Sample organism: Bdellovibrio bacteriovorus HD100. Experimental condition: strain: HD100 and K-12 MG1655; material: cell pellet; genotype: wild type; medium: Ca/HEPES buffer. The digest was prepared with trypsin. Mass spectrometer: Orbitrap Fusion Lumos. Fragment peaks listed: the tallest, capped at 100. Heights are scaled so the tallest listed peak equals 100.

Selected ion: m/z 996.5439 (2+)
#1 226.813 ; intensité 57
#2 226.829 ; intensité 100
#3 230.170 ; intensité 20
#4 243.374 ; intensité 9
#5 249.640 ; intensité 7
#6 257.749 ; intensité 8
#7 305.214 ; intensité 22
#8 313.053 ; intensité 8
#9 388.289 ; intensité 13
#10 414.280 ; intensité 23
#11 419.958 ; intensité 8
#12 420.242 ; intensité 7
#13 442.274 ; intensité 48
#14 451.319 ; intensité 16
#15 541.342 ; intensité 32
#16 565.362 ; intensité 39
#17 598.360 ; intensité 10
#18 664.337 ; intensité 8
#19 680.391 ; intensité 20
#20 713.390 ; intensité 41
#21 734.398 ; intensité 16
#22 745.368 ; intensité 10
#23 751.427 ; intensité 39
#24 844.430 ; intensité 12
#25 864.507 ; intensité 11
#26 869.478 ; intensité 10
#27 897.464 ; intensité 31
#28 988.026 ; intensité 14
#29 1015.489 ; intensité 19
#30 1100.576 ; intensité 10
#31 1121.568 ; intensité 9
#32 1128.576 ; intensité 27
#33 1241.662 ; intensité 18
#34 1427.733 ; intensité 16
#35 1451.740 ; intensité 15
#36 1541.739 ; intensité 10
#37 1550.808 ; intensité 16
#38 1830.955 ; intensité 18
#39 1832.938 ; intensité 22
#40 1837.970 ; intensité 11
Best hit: [TMTpro]-HVGDMGNLIADNK[TMTpro] 99%
Elemental formula: C73[13C]14H144N20[15N]4O26S | Calculated mass: 1991.0755 Da | Source protein: Superoxide dismutase [Cu-Zn] (sodC, Q6MR06) | Precursor neutral mass: 1991.073 Da
Marked peaks: {"whole tag": 305.214, "a1": 414.280, "b1": 442.274, "y1": 451.319, "b2": 541.342, "y2": 565.362, "b3": 598.360, "y3": 680.391, "b4": 713.390, "y4-NH3": 734.398, "y4": 751.427, "b5": 844.430, "y5": 864.507, "parent-NH3(2+)": 988.026, "b7": 1015.489, "b8": 1128.576, "b9": 1241.662, "b11": 1427.733, "y11": 1451.740, "y12": 1550.808}